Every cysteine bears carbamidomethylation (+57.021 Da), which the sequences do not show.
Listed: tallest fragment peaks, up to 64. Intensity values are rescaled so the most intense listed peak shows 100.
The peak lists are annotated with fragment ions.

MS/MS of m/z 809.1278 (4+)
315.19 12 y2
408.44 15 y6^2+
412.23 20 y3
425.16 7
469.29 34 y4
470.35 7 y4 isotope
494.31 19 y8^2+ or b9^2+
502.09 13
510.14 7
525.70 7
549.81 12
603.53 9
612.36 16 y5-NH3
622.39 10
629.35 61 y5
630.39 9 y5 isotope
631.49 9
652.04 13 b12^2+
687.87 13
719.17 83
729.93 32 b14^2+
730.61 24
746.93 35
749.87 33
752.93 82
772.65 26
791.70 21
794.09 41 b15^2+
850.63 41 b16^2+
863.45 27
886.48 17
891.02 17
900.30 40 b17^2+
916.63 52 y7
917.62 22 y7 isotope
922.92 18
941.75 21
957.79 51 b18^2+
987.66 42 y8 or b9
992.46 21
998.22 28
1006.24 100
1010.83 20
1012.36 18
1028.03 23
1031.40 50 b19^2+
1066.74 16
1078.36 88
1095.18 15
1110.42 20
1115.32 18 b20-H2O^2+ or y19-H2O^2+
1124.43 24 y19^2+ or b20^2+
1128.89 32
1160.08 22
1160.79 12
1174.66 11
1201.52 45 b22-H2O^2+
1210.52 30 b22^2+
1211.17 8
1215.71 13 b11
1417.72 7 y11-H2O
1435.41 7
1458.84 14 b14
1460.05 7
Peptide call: VTDADFDSK[+8.0142]VESGVQLVDFWATWCGPCK[+8.0142], near certain
Share of listed intensity explained: 44% | Protein: Thioredoxin (trxA, P0A0K6) | Measured neutral mass: 3232.482 Da | Order not fixed by the main ion series: V1-E11, G13-V14, W20-A21, C27-K28

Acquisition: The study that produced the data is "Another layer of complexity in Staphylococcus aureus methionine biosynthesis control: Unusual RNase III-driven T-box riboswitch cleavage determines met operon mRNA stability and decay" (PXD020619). The sample originates from Staphylococcus aureus subsp. aureus str. Newman. Sample details: strain: Newman; material: cells; medium: chemically defined medium without methionine; treatment: methionine addition after methionine deprivation; dose: 10 mM methionine. The peptides result from digestion with trypsin. MS2 resolution: low (0.5 m/z tolerance).